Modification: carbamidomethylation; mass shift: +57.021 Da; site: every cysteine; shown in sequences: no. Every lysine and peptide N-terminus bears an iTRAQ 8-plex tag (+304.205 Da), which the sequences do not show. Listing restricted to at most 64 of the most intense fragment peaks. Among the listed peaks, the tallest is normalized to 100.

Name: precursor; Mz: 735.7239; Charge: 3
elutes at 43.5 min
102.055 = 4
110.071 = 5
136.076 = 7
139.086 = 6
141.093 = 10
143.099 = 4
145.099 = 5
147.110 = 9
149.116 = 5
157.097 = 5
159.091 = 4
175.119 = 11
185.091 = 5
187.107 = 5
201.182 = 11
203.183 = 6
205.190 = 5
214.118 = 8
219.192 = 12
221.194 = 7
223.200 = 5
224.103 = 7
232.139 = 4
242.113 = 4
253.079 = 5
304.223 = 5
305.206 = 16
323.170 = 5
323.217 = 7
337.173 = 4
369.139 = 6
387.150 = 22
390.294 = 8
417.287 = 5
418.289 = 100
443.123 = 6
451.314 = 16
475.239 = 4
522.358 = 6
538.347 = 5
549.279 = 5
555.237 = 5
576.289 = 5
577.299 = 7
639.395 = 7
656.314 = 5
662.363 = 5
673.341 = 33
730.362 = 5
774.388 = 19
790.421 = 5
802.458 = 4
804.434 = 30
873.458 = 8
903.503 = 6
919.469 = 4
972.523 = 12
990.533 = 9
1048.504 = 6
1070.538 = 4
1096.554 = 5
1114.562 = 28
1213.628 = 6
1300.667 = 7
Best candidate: DELQEELNQYTSK
Certainty: fairly high
Modified residues: only the fixed ones
Formula: C81[13C]14H153N23[15N]2O34
Calculated mass: 2204.1422 Da
Matched intensity: 11%
Backbone bonds with an ion: 9 of 12
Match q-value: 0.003
Protein's organism: Penaeus vannamei
Observed mass: 2204.150 Da
Assignments: {"imm. E": 102.06, "imm. Y": 136.08, "y1": 451.31, "y2": 538.35, "b2": 549.28, "y3": 639.40, "b3": 662.36, "b4": 790.42, "y4": 802.46, "b5": 919.47, "b6": 1048.50}

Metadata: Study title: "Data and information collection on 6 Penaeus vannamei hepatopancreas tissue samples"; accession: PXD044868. The biological material was derived from Penaeus vannamei. Recorded for this sample: material: hepatopancreas; treatment: white spot syndrome virus infection; time: 12 h post infection. The protease used was trypsin. Source instrument: Q Exactive HF.